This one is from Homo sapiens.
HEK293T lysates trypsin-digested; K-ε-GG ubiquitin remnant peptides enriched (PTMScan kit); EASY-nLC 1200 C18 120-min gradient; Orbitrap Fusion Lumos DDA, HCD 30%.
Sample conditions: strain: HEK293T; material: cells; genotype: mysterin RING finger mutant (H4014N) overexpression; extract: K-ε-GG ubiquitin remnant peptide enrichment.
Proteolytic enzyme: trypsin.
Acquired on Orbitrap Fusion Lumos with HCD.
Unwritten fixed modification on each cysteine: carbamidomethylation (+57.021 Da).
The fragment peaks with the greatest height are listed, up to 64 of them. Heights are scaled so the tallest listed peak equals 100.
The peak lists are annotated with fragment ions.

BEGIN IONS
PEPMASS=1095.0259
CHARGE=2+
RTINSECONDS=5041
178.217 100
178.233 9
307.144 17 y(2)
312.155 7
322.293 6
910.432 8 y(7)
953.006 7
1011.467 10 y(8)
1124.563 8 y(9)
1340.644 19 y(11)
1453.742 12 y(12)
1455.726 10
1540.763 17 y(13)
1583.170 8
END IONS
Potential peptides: {"DAYGK(gg)SLSELTFDEIVCK": "90%"}
Modified residues: a diglycine remnant of ubiquitin on K5 | Calculated mass: 2188.0358 Da | From protein: E3 ubiquitin-protein ligase DZIP3 (DZIP3, Q86Y13) | Organism: Homo sapiens